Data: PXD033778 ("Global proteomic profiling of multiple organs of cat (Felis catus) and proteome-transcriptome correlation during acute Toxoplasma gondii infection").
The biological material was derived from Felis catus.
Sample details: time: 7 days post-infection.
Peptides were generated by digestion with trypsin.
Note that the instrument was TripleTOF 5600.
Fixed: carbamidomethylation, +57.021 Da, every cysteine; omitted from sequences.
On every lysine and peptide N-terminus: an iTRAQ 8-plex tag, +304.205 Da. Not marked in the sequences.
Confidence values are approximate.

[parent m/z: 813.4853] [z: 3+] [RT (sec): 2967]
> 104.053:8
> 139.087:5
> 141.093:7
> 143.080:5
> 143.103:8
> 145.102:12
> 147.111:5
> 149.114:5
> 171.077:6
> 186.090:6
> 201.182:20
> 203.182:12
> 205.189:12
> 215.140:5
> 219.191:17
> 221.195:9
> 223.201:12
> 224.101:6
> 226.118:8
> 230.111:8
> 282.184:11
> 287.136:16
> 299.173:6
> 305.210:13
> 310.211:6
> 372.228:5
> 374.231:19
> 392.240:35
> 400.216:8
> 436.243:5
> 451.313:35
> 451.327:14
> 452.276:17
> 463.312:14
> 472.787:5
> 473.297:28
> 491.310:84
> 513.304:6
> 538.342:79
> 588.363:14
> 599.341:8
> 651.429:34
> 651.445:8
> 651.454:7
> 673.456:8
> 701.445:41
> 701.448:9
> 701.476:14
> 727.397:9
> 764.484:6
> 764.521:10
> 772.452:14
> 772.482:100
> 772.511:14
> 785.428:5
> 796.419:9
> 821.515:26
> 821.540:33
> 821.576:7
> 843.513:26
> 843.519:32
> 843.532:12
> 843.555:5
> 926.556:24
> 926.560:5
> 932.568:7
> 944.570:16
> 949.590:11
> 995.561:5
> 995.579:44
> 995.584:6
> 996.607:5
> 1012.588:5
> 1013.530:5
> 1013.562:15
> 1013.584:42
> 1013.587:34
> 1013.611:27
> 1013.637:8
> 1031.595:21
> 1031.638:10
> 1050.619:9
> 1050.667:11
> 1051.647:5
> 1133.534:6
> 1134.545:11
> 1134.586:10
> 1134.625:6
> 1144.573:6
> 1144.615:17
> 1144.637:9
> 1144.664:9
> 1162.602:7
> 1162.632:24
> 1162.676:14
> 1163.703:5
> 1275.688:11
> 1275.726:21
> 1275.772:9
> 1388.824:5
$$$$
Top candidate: SVPLAATSMLITQGLISK
Estimated confidence: 0.99
Modifications: only the fixed ones; Share of listed intensity explained: 49%; Cleavages seen: 17 of 17; Protein: OCIA domain-containing protein 1 (OCIAD1, A0ABI7W5U7); Position in protein: 103-120; Organism: Felis catus; Order not fixed by the main ion series: none
Peak assignments:
imm(M)	104.053
internal-AA	143.080
internal-TQ	230.111
internal-TQG	287.136
cleaved tag	305.210
internal-VPL	310.211
b1	392.240
internal-ITQG	400.216
y1	451.313
a2	463.312
b2-H2O	473.297
b2	491.310
y2	538.342
b3	588.363
y3	651.429
b4	701.448
y4	764.521
b5	772.482
y5	821.540
b6	843.519
b7-H2O	926.560
y6-NH3	932.568
b7	944.570
y6	949.590
b8-H2O	1013.587
b8	1031.595
y7	1050.667
b9-H2O	1144.637
b9	1162.632
y8	1163.703
b10	1275.726
b11	1388.824